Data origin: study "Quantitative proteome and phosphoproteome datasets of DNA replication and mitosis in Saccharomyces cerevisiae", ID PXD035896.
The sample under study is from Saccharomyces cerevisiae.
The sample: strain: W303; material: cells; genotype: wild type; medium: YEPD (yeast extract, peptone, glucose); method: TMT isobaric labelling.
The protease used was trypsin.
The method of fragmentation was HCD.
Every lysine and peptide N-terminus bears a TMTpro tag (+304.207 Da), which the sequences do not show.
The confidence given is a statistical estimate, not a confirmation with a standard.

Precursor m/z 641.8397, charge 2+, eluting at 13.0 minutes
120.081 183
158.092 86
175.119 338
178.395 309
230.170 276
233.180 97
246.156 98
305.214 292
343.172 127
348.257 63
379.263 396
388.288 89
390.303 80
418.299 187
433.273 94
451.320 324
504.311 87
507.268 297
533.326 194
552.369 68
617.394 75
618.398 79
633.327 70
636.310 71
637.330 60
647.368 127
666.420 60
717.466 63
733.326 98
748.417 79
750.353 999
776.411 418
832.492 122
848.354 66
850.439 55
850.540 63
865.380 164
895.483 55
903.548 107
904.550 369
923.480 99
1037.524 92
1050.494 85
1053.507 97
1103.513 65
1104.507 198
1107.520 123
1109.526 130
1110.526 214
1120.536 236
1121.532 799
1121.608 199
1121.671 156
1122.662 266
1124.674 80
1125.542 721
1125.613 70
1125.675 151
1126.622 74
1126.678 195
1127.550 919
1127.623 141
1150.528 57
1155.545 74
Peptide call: IDNEFNAR (prob. 99%)
Modified residues: only the fixed ones
Elemental formula: C49[13C]7H88N14[15N]2O18
Explained intensity: 35%
Bonds covered: 7 of 7
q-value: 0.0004
Species: Saccharomyces cerevisiae
Neutral mass: 1281.665 Da
Stretches of unproven order: none
Ions assigned: 750.35: y6, 776.41: b4, 175.12: y1, 507.27: y4, 305.21: intact tag, 533.33: b2, 418.30: b1, 120.08: imm(F), 865.38: y7, 647.37: b3, 343.17: y3-NH3, 923.48: b5, 733.33: y6-NH3, 246.16: y2, 1037.52: b6, 158.09: y1-NH3, 390.30: a1, 748.42: a4, 636.31: y5, 633.33: parent-NH3^2, 848.35: y7-NH3, 895.48: a5